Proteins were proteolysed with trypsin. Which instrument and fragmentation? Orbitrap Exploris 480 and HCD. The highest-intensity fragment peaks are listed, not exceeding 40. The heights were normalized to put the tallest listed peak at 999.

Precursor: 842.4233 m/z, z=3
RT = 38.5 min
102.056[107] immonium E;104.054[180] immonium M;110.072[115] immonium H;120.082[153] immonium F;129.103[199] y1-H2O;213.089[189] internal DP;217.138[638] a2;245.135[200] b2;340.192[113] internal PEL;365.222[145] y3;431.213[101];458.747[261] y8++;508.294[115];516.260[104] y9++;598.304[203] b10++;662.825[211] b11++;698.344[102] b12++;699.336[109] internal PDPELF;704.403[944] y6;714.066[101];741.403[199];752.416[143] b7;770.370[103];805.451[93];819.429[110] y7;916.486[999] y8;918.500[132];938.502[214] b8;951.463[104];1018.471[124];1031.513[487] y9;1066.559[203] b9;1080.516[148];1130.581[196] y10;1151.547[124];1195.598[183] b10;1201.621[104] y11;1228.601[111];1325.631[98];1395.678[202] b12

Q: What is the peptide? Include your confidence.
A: MIGISHLWQEEAVDPDPELFAK
Probability: 0.99

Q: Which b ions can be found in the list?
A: b2, b7, b8, b9, b10, b11 and b12.

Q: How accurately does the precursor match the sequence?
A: m/z (calc) = 842.4175; error = +6.8 ppm.

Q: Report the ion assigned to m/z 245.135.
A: m/z 245.135 is identified as b2, representing the first 2 residues (MI), charge 1+.